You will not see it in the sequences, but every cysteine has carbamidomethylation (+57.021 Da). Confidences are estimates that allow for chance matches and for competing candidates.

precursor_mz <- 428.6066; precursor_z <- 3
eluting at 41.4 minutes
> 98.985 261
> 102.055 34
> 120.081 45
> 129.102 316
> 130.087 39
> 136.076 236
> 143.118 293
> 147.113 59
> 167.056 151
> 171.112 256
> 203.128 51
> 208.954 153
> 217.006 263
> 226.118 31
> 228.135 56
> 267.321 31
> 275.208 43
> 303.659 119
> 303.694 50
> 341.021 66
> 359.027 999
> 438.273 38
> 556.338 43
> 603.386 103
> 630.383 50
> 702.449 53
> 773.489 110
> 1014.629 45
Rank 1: VAVAGIAVITNKK
Assignment confidence: 0.99
PTMs: none | Chemical formula: C58H106N16O16 | Matched intensity: 34% | Bonds covered: 7 of 12 | Organism: Streptococcus mutans | Measured neutral mass: 1282.798 Da
Ion assignments: 129.102 is y1-H2O, 130.087 is y1-NH3, 143.118 is a2, 147.113 is y1, 171.112 is b2, 228.135 is internal VAG, 275.208 is y2, 603.386 is y5, 702.449 is y6, 773.489 is y7, 1014.629 is y10

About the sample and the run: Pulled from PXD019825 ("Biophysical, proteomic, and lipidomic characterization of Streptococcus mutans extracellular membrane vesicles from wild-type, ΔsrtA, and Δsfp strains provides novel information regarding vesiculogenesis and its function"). Sample organism: Streptococcus mutans serotype C. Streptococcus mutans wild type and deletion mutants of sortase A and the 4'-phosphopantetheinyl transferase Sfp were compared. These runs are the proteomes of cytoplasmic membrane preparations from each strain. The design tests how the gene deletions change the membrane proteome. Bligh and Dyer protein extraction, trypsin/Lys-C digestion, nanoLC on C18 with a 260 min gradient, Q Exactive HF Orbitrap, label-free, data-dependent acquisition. Experimental condition: material: cytoplasmic membrane; medium: Terleckyj defined medium; genotype: wild type. The enzyme used for digestion was trypsin. The instrument was Q Exactive HF.